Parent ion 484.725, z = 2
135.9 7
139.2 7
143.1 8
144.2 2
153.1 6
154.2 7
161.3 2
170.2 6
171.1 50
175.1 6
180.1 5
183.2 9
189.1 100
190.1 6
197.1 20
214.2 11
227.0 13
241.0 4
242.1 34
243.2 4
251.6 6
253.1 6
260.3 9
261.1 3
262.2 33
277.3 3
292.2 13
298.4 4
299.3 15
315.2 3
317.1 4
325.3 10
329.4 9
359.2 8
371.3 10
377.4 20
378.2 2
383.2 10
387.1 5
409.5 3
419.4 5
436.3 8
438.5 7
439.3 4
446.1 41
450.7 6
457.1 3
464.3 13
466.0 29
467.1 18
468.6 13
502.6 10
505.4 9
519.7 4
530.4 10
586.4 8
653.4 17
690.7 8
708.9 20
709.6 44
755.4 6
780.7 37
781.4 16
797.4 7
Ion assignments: {"161.3": "a2", "171.1": "b2-H2O", "175.1": "y1", "189.1": "b2", "242.1": "b3-H2O", "260.3": "b3", "262.2": "y2", "299.3": "b4-H2O", "317.1": "b4", "359.2": "y3-H2O", "377.4": "y3", "378.2": "y3 M+1", "464.3": "b5", "505.4": "y4", "709.6": "y6", "780.7": "y7"}
Best candidate: STAGFQDSR, 99%
Calculated monoisotopic mass: 967.4359 Da; Matched intensity: 47%; Neutral mass: 967.435 Da

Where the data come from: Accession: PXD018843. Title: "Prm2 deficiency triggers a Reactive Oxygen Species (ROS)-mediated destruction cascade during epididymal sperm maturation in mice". The material is from Mus musculus. The sample was digested using trypsin. How were the spectra acquired? On LTQ Orbitrap Elite, using CID. Low-resolution MS/MS; allow 0.5 m/z on fragment masses.